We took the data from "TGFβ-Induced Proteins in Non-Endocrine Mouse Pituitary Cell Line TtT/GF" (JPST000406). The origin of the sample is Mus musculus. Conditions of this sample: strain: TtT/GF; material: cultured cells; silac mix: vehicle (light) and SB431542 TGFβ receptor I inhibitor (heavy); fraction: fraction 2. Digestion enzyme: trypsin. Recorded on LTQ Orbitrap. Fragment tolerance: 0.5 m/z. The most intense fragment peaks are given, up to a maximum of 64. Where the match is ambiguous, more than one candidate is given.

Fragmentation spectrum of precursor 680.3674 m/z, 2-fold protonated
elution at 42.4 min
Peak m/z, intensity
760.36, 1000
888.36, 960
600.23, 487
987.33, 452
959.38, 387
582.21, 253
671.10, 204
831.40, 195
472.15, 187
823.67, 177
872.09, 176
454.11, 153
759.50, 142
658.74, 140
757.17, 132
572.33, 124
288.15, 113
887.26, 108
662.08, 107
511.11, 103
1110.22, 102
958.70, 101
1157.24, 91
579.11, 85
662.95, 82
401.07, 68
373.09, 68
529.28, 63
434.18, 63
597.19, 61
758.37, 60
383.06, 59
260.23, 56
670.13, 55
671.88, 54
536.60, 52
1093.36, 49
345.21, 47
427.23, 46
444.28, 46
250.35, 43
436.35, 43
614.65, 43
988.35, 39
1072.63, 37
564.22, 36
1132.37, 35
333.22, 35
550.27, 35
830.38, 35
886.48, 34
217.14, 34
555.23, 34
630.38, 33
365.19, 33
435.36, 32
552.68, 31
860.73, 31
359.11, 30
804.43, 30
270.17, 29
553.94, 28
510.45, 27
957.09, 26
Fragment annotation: {"y7": 760.36, "y9": 888.36, "b7": 600.23, "y10": 959.38, "b7-H2O": 582.21, "precursor-H2O++": 671.10, "y8": 831.40, "b5": 472.15, "b5-H2O": 454.11, "y12++": 572.33, "b3": 288.15, "b6-H2O": 511.11, "b12": 1110.22, "b4": 401.07, "a4": 373.09, "b6": 529.28, "b4-H2O": 383.06, "b12-NH3": 1093.36, "a5": 444.28, "y11": 1072.63, "y5": 550.27, "b2": 217.14, "b3-H2O": 270.17}
Peptide: SEALAGAPLDNAPK[Label:13C(6)]
Probability correct: 0.99
Mods: a heavy SILAC label on K14 | Elemental formula: C52[13C]6H96N16O21 | Monoisotopic mass: 1358.7137 Da | Precursor error: +4.8 ppm | Intensity explained: 62% | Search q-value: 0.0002 | From protein: Large ribosomal subunit protein bL12m (Mrpl12, Q9DB15) | Protein's organism: Mus musculus